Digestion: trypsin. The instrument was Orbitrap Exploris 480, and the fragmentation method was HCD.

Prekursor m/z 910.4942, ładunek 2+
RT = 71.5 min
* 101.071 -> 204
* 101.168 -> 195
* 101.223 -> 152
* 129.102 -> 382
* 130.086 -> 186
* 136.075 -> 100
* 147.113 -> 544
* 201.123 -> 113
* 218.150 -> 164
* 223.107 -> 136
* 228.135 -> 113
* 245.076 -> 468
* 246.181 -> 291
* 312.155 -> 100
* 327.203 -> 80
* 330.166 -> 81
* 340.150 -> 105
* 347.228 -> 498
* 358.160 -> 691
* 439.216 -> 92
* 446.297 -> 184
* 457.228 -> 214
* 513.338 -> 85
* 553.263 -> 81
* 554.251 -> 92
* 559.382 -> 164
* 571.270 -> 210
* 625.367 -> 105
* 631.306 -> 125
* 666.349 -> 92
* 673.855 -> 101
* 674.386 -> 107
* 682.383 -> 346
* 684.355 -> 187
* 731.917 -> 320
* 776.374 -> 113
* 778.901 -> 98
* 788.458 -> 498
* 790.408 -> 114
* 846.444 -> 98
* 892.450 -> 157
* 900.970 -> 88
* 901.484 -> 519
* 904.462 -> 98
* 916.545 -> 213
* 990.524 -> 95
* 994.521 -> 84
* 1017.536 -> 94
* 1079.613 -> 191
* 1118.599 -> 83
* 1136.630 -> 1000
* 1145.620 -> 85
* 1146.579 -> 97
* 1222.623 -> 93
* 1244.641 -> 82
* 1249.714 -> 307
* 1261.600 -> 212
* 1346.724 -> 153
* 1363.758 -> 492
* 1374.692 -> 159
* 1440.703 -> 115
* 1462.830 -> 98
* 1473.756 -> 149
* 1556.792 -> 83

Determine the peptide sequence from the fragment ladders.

In neutral form, the 2+ precursor at m/z 910.4942 has a mass of 1818.974 Da.

y-ion series, C-terminus onward, starting at 19.018 (water plus a proton):
y1 147.113: +128.095 = K
y2 246.181: +99.068 = V
y3 347.228: +101.047 = T
y4 446.297: +99.069 = V
y5 559.382: +113.085 = L/I
y7 788.458: +229.076 = a gap that could be D + N
y8 916.545: +128.087 = K
y9 1079.613: +163.068 = Y
y10 1136.630: +57.017 = G
y11 1249.714: +113.084 = L/I
y12 1363.758: +114.044 = N
y13 1462.830: +99.072 = V
From the end of the y ladder to the whole peptide (MH+): 357.15 = an unread stretch

The b ladder begins at 1.007 (a proton) and is read from the N-terminus:
b2 245.076: +244.069 = a gap that could be D + E, or M(+15.99) + P
b3 358.160: +113.084 = L/I
b4 457.228: +99.068 = V
b5 571.270: +114.042 = N
b6 684.355: +113.085 = L/I
b ion 1146.579: +462.224 = an unread stretch
b ion 1261.600: +115.021 = D
b ion 1374.692: +113.092 = L/I
b ion 1473.756: +99.064 = V
End of the b ladder to MH+ - H2O: 328.21 = an unread stretch

Given the precursor mass, the b ion at 1146.579 and the y ion at 788.458 break bonds that are 114.05 apart: N

Partial sequence: <244.069>LVNLGYKNDLVTVK. Each L may be isoleucine.

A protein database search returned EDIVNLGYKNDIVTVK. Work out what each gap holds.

244.069: ED, 244.070 by calculation
The peptide's calculated mass is 1818.973 Da.

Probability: 99%
Ions assigned: y10 = 1136.630; b3 = 358.160; y1 = 147.113; prec-18^2 = 901.484; y3 = 347.228; y7 = 788.458; y12 = 1363.758; b2 = 245.076; y1-18 = 129.102; y12^2 = 682.383; y13^2 = 731.917; y11 = 1249.714; y2 = 246.181; b4 = 457.228; y8 = 916.545; b11 = 1261.600; b5 = 571.270; y9 = 1079.613; b6 = 684.355; y1-17 = 130.086; y4 = 446.297; y5 = 559.382; b12 = 1374.692; y12-17 = 1346.724; b13 = 1473.756; b11^2 = 631.306; internal-NL = 228.135; internal-VT = 201.123; b3-18 = 340.150; y11^2 = 625.367; Y immonium = 136.075; y13 = 1462.830; b14-18^2 = 778.901; b10 = 1146.579; b6-18 = 666.349; b4-18 = 439.216; b14-18 = 1556.792; a3 = 330.166; b5-18 = 553.263; internal-IVN = 327.203